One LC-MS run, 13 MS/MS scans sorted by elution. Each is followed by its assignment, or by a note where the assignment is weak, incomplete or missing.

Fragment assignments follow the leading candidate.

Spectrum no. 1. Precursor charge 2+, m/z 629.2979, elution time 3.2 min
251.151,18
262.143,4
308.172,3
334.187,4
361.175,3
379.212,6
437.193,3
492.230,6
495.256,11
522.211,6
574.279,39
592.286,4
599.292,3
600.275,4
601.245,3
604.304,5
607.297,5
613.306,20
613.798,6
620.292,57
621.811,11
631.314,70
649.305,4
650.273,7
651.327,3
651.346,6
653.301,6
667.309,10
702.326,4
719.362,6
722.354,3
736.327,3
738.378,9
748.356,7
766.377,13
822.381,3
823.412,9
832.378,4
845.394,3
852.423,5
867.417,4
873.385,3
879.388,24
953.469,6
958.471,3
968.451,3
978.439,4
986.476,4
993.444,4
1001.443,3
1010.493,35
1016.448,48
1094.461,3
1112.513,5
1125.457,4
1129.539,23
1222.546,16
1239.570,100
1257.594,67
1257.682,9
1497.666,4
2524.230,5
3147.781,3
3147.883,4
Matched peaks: 1257.59 p, 620.29 p-H2O++, 1016.45 y8, 574.28 y5-NH3, 879.39 y7, 1129.54 y9, 766.38 b6, 667.31 b5, 738.38 a6, 650.27 b5-NH3, 748.36 b6-H2O, 522.21 b4-NH3, 492.23 y4, 719.36 y6, 379.21 b3, 1112.51 y9-NH3, 649.31 b5-H2O, 702.33 y6-NH3, 978.44 b8-H2O, 867.42 b7, 262.14 y2, 1094.46 b9-NH3
Hits:
- QLHC(cam)QVTEDK [0.99]
Share of listed intensity explained: 46%

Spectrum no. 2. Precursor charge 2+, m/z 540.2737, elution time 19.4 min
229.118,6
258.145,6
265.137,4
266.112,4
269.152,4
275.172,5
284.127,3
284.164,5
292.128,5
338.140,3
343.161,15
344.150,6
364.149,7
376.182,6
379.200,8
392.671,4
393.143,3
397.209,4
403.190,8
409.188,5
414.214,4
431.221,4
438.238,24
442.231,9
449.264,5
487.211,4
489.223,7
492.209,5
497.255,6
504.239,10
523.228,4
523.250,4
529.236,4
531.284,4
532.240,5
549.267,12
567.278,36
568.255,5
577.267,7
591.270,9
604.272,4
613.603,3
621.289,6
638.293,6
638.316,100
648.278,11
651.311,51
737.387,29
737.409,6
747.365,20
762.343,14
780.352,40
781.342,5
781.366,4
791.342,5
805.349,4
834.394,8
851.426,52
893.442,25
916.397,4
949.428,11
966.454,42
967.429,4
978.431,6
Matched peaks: 638.32 y5, 851.43 y7, 966.45 y8, 567.28 y4, 737.39 y6, 438.24 y3, 343.16 b3, 549.27 y4-H2O, 949.43 y8-NH3, 442.23 b4, 834.39 y7-NH3, 364.15 int. AEY, 258.15 y2-NH3, 229.12 b2, 621.29 y5-NH3, 275.17 y2, 292.13 int. YQ, 492.21 int. AEYQ, 916.40 b8-NH3
Hits:
- LDNVAEYQK [0.99]
Share of listed intensity explained: 52%

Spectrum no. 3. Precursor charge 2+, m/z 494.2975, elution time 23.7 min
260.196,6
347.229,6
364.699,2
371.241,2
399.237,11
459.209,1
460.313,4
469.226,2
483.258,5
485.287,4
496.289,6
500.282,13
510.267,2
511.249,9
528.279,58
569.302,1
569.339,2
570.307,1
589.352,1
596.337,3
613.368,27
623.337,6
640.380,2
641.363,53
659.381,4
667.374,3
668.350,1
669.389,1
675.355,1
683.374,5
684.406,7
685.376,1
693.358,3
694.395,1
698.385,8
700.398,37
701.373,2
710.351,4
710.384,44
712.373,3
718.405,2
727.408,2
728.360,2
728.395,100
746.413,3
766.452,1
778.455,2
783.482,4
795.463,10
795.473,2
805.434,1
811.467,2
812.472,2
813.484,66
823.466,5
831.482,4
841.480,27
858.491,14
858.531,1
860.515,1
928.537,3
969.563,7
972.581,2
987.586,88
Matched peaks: 728.40 b6, 987.59 p, 813.48 a7, 528.28 b4, 641.36 b5, 710.38 b6-H2O, 700.40 a6, 841.48 b7, 613.37 a5, 500.28 a4, 399.24 b3, 511.25 b4-NH3, 260.20 y2, 347.23 y3, 823.47 b7-H2O, 485.29 p-H2O++, 831.48 y7, 460.31 y4, 718.41 y6, 701.37 y6-NH3, 371.24 a3, 510.27 b4-H2O, 364.70 b6++, 589.35 y5, 459.21 int. EELS
Hits:
- RIEELSLK [0.99]
Share of listed intensity explained: 81%

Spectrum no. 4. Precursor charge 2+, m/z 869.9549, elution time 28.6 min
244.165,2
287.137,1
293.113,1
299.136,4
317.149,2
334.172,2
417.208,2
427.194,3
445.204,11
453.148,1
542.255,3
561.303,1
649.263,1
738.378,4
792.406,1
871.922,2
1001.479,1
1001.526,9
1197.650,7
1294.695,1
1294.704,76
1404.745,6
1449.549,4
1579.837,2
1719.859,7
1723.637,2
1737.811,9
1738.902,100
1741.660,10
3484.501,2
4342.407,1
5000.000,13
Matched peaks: 1738.90 p, 1294.70 y11, 445.20 b5, 1001.53 y8, 1197.65 y10, 1404.75 y12-H2O, 738.38 b8, 299.14 b4-H2O, 427.19 b5-H2O, 542.26 b6, 317.15 b4, 417.21 a5, 287.14 int. SAQ, 561.30 y4
Hits:
- SASAQPPVPLTEEEKR [0.90]
Share of listed intensity explained: 78%

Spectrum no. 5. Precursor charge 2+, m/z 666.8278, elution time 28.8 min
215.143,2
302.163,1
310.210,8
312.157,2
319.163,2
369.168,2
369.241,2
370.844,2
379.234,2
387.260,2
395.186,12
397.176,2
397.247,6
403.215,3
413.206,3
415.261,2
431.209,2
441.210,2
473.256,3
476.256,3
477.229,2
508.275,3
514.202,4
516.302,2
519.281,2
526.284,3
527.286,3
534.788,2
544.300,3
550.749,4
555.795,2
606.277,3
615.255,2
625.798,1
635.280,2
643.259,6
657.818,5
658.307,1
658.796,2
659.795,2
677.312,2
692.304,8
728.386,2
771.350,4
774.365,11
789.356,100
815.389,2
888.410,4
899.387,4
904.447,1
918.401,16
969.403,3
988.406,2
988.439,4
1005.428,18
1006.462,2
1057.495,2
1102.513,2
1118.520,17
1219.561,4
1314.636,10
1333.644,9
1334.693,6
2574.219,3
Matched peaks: 789.36 y7, 1005.43 y9, 1118.52 y10, 395.19 y7++, 310.21 b3-H2O, 692.30 y6, 657.82 p-H2O++, 1219.56 y11, 771.35 y7-H2O, 550.75 y10-H2O++, 544.30 b5, 526.28 b5-H2O, 635.28 y5, 516.30 a5, 988.41 y9-NH3, 215.14 b2, 1057.50 b10, 658.31 p-NH3++
Hits:
- LTLTDPGC(cam)AQEK [0.99]
Share of listed intensity explained: 56%

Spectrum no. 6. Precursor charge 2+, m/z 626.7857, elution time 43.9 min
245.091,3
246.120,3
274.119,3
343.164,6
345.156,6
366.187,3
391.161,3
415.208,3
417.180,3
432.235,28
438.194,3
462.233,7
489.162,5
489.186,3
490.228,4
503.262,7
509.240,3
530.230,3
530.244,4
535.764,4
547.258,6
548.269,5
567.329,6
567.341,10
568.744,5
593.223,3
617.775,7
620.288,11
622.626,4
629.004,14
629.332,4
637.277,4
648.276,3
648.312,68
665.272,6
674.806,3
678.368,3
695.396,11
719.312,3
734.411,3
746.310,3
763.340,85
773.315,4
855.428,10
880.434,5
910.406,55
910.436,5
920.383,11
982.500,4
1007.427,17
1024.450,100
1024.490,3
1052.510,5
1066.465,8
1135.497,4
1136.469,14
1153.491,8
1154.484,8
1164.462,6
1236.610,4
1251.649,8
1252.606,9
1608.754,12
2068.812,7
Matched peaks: 1024.45 y8, 763.34 y6, 648.31 y5, 910.41 y7, 432.24 y3, 1007.43 y8-NH3, 1136.47 y9-NH3, 1153.49 y9, 617.78 p-H2O++, 462.23 a4, 547.26 y4, 343.16 b3, 568.74 y9-NH3++, 490.23 b4, 1135.50 y9-H2O, 746.31 y6-NH3, 530.23 y4-NH3, 391.16 int. ENF, 415.21 y3-NH3
Hits:
- VENFDTDAWR [0.99]
Share of listed intensity explained: 63%

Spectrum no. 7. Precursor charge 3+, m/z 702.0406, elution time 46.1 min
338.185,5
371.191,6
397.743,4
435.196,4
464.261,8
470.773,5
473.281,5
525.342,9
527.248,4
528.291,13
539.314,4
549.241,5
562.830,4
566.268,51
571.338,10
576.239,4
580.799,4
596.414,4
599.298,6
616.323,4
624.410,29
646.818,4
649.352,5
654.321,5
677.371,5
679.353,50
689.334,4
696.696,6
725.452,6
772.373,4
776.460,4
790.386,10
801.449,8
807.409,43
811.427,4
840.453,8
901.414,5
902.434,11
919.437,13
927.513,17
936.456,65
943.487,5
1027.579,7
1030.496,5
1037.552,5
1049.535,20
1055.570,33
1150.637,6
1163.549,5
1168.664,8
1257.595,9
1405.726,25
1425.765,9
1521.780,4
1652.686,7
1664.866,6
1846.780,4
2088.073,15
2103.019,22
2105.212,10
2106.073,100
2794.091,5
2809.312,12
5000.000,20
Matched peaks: 936.46 y7, 566.27 y4, 679.35 y5, 807.41 y6, 1055.57 b10, 624.41 b6, 1049.54 y8, 927.51 b9, 919.44 y7-NH3, 528.29 b10++, 790.39 y13++, 1425.77 b13, 525.34 b5, 464.26 b9++, 1168.66 b11, 1027.58 a10, 1150.64 b11-H2O, 371.19 int. QIE, 725.45 b7, 649.35 b12++, 549.24 y4-NH3, 1037.55 b10-H2O, 338.19 y2, 943.49 y16-H2O++, 596.41 a6, 580.80 y9-NH3++, 397.74 b8-H2O++, 435.20 y3-NH3, 646.82 y10++
Hits:
- LSKPVVTSDQIEQINNYR [0.99]
Share of listed intensity explained: 55%

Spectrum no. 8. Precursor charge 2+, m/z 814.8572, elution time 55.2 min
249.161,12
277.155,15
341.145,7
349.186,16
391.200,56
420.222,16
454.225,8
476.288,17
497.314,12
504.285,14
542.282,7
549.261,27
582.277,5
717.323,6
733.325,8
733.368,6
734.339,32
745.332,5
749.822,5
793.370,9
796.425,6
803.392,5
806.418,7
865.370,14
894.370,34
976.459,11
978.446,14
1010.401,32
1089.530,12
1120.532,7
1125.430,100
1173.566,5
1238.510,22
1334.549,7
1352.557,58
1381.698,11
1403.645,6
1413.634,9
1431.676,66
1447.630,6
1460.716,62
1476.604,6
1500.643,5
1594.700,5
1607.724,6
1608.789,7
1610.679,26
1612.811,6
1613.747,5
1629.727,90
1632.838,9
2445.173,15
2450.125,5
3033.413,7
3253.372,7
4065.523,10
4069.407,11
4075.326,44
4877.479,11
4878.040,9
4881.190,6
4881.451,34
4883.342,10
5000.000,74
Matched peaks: 1125.43 y9, 1352.56 y11, 391.20 b3, 894.37 b7, 1010.40 y8, 734.34 b6, 549.26 y5, 1238.51 y10, 476.29 a4, 420.22 y4, 349.19 y3, 277.16 b2, 504.29 b4, 249.16 a2, 733.33 y12++, 1334.55 y11-H2O, 1447.63 y12-H2O
Hits:
- YLNIDDC(cam)WEASSR [0.99]
Share of listed intensity explained: 40%

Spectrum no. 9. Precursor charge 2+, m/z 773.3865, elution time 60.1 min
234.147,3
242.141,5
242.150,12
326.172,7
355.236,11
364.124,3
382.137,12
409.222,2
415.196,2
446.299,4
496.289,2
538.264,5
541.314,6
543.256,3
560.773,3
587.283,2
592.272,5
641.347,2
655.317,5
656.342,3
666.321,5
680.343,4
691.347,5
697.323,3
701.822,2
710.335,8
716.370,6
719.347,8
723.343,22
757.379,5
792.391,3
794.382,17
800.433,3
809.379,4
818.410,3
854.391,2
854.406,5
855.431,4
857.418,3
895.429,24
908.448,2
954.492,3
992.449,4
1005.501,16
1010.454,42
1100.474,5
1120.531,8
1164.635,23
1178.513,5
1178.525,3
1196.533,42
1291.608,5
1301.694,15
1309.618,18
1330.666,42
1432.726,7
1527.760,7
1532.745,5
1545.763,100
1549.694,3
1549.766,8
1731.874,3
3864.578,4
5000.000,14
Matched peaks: 1545.76 p, 1164.64 y10, 1301.69 y11, 382.14 b3, 1100.47 b9, 592.27 b5, 691.35 b6, 854.41 b7, 855.43 y7, 446.30 y4, 234.15 y2, 954.49 y8, 364.12 b3-H2O
Hits:
- DEHPLVYMDVLSK [0.90]
Share of listed intensity explained: 30%

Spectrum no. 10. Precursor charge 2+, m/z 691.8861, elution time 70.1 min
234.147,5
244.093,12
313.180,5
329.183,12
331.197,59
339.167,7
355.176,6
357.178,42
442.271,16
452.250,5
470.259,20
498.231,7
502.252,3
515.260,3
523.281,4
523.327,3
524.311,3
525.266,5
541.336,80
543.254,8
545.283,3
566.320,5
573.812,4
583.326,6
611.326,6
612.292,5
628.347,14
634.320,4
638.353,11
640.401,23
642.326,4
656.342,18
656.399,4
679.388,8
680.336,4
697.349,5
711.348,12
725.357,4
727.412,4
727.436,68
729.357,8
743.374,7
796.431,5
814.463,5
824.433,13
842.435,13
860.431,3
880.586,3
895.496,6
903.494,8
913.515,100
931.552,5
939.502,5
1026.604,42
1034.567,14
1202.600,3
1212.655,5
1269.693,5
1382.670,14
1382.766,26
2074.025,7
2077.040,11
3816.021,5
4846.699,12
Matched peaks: 913.52 y8, 541.34 y5, 727.44 y7, 331.20 y3, 357.18 b4, 1026.60 y9, 1382.77 p, 640.40 y6, 470.26 b5, 656.34 b6, 1034.57 b10-H2O, 628.35 a6, 824.43 b8-H2O, 842.44 b8, 329.18 a4, 244.09 int. GGE, 339.17 b4-H2O, 743.37 b7, 895.50 y8-H2O, 1212.66 y11, 1269.69 y12, 234.15 y2, 939.50 b9, 452.25 b5-H2O, 725.36 b7-H2O, 523.33 y5-H2O, 524.31 y5-NH3
Hits:
- LGGEIWSVPIPSK [0.99]
Share of listed intensity explained: 73%

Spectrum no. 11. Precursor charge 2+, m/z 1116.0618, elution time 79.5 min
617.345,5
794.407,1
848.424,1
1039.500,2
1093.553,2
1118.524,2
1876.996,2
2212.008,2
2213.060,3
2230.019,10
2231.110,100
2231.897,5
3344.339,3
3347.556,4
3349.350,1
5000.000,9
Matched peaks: 2231.11 p, 1877.00 y16, 1093.55 b10, 1039.50 y8, 848.42 b8-H2O
Hits:
- (pyro)-QNEPTLSIQVVDEPLHC(cam)LR [0.40]
- (pyro)-QNEPTLSLQVVDEPLHC(cam)LR [0.20]
These differ only by I and L, which have the same mass.

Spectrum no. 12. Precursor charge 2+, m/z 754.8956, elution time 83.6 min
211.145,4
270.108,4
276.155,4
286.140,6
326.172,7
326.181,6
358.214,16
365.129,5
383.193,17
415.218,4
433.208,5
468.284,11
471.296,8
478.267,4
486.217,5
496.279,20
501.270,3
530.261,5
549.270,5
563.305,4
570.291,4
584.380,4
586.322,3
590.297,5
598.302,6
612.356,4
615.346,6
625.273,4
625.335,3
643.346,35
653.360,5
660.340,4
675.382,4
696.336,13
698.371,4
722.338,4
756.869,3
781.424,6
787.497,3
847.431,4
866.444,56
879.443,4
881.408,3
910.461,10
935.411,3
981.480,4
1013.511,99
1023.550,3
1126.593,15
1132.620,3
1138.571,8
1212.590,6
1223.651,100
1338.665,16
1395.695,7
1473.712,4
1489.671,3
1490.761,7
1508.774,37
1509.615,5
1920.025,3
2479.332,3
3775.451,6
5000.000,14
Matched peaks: 1223.65 y10, 1013.51 y8, 866.44 y7, 1508.77 p, 643.35 b6, 496.28 b5, 383.19 b4, 358.21 int. PIF, 1338.67 y11, 1126.59 y9, 696.34 y5, 468.28 a5, 471.30 int. PIFI, 326.17 int. DPI, 1395.70 y12, 615.35 a6, 286.14 b3, 365.13 int. GFC(cam), 549.27 y4, 270.11 int. GDP, 276.16 y2, 675.38 int. PIFIGF, 478.27 b5-H2O, 211.15 int. PI, 625.34 b6-H2O
Hits:
- LGDPIFIGFC(cam)IEK [0.99]
Share of listed intensity explained: 73%

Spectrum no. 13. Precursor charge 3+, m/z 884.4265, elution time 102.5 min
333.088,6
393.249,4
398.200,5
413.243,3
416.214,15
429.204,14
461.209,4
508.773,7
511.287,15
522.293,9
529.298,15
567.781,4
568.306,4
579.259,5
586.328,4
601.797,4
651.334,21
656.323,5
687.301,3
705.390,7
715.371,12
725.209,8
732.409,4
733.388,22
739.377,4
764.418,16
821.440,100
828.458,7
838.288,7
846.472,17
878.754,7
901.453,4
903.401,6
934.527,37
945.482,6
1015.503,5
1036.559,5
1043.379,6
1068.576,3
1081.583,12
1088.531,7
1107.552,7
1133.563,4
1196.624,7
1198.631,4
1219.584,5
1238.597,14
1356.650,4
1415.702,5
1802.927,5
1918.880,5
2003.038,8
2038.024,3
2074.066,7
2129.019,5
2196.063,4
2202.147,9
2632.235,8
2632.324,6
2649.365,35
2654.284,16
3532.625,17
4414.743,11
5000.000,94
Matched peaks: 821.44 y7, 934.53 y8, 733.39 b8, 651.33 y5, 846.47 b9, 764.42 y6, 511.29 b6-H2O, 529.30 b6, 416.21 b5, 1238.60 b12, 1081.58 y9, 715.37 b8-H2O, 522.29 y4, 878.75 p-NH3+++, 828.46 b9-H2O, 705.39 a8, 1107.55 b11, 1196.62 y10, 333.09 int. GC(cam)D, 903.40 y15++, 398.20 b5-H2O, 1918.88 y16, 568.31 b7-H2O, 393.25 y3, 1356.65 y11, 413.24 int. LGLE
Hits:
- TGSGLLGFIC(cam)TMGC(cam)DFLGLEEFVK [0.99]
Share of listed intensity explained: 52%

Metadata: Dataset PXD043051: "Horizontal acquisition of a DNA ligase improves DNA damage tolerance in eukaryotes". Sample organism: Adineta vaga. Conditions of this sample: material: whole animal soluble protein extract. Digestion: trypsin. Spectra from timsTOF Pro.